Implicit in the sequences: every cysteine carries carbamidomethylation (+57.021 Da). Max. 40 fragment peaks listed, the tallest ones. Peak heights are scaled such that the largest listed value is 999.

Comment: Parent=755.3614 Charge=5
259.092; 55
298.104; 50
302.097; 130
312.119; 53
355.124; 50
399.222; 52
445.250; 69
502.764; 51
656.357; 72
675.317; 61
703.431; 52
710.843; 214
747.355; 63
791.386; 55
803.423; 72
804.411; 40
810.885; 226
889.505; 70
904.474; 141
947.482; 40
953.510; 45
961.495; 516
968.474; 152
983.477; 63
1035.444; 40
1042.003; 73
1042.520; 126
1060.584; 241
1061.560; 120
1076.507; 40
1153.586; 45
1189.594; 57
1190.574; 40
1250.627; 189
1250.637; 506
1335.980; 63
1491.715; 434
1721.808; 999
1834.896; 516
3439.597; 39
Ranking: {"LGLDKEFTGVEEADGEFTLTEAAETDDGERRPFK": 0.99}
Chemical formula: C163H250N42O61 | Calculated mass: 3771.7752 Da | Precursor error: -1.2 ppm | Intensity explained: 72% | Backbone bonds with an ion: 18 of 33 | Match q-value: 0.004 | Protein: Large ribosomal subunit protein uL18 C-terminal eukaryotes domain-containing protein (BJF96_g1515, A0AA45AQQ0) | Residues: 113-146 | Protein's organism: Verticillium dahliae | Neutral mass: 3771.771 Da
Ion assignments: 259.092: internal-EE; 302.097: internal-DGE; 399.222: b4; 445.250: y7^2; 502.764: y8^2; 656.357: b6; 675.317: y11^2; 703.431: y5; 710.843: y12^2; 803.423: b7; 810.885: y14^2; 889.505: y7; 904.474: b8; 961.495: b9; 968.474: y17^2; 1042.003: y18^2; 1060.584: b10; 1189.594: b11; 1491.715: y13; 1721.808: y15; 1834.896: y16

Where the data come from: The material is from Verticillium dahliae JR2. Sample details: strain: JR2; material: mycelium; medium: potato dextrose medium; time: 72 h growth; extract: GFP-Trap affinity pull-down. The protein sample was treated with trypsin for digestion. What were the spectra measured on? Q Exactive HF. Note that fragments of known charge are reported as if singly charged.